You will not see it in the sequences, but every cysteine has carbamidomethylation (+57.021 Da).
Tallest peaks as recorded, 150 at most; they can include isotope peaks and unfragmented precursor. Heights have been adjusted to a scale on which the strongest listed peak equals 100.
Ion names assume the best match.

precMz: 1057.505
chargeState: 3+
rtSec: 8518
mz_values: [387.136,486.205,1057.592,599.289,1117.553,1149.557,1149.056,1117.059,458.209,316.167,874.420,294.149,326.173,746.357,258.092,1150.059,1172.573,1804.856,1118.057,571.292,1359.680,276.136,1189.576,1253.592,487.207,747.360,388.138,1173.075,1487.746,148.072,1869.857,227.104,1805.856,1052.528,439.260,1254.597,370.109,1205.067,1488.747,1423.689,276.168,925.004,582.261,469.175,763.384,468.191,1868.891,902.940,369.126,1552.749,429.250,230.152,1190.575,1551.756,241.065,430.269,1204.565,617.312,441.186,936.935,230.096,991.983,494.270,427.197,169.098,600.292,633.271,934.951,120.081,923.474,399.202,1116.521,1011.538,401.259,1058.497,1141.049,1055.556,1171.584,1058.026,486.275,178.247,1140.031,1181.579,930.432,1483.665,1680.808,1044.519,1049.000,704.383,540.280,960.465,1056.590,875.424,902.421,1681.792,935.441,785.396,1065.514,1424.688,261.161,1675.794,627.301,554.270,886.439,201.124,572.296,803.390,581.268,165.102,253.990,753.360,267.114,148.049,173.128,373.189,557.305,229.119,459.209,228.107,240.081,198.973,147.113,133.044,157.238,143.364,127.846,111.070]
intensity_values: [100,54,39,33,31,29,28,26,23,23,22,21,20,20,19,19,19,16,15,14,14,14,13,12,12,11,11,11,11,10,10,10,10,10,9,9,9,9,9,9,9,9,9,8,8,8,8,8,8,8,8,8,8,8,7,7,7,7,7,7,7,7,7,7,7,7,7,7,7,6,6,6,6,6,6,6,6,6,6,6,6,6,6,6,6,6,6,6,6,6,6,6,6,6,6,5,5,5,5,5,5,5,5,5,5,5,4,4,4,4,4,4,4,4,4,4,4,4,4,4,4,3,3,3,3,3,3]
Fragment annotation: imm F = 120.081, a1 = 133.044, y1 = 147.113, internal PA = 169.098, internal SI-CO = 173.128, internal SI = 201.124, internal PE = 227.104, internal PE isotope = 228.107, internal EV = 229.119, a2 = 230.096, y2-CH4SO = 230.152, b2-H2O = 240.081, b2 = 258.092, internal LF = 261.161, internal FQ = 276.136, y2 = 294.149, internal PAF = 316.167, internal PEV = 326.173, b3-H2O = 369.126, internal FQP = 373.189, b3 = 387.136, b3 isotope = 388.138, internal PAFI = 429.250, y4-CH4SO = 430.269, internal PEVL = 439.260, a4 = 458.209, a4 isotope = 459.209, b4-H2O = 468.191, b4 = 486.205, internal LFQP = 486.275, b4 isotope = 487.207, y4 = 494.270, a5 = 571.292, a5 isotope = 572.296, b5 = 599.289, b5 isotope = 600.292, internal PAFIGM = 617.312, y10++ = 627.301, b6 = 746.357, b6 isotope = 747.360, y6 = 785.396, b7 = 874.420, b7 isotope = 875.424, y7 = 886.439, y9-CH4SO = 1052.528, y9 = 1116.521, y21-CH4SO++ = 1117.059, y21-CH4SO++ isotope = 1117.553, y21-CH4SO++ 2nd isotope = 1118.057, y21++ = 1149.056, y21++ isotope = 1149.557, y21++ 2nd isotope = 1150.059, b10-H2O = 1171.584, b10 = 1189.576, b10 isotope = 1190.575, y22-NH3++ = 1204.565, y22-NH3++ isotope = 1205.067, y10 = 1253.592, y10 isotope = 1254.597, b12 = 1359.680, y12 = 1423.689, y12 isotope = 1424.688, y14 = 1551.756, y14 isotope = 1552.749, y15 = 1680.808, b17 = 1804.856, b17 isotope = 1805.856
Suggested sequence: CPEVLFQPAFIGMEGAGIHETTYQSIM[Oxidation]K
P(correct): 0.99
Modified residues: oxidation on M27; Molecular formula: C141H216N34O43S3; Matched intensity: 67%; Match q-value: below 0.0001; From protein: Actin (act-5, O45815); Residues: 257-284; Neutral mass: 3169.493 Da

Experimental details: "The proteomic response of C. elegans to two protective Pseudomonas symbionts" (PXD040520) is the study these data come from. Sample organism: Caenorhabditis elegans. The study asks how two protective Pseudomonas isolates from the natural C. elegans microbiota change the host proteome. Wild-type worms were raised on peptone-free medium plates with lawns of P. lurida MYb11, P. fluorescens MYb115 or the control E. coli OP50, and were harvested as young adults, with four biological replicates per diet. Experimental condition: material: whole body; genotype: wild type; treatment: Pseudomonas lurida MYb11; time: 12 h post L4 (young adult); medium: peptone-free medium plates. Peptides were produced with trypsin as the protease. Acquired on Orbitrap Fusion Lumos with HCD.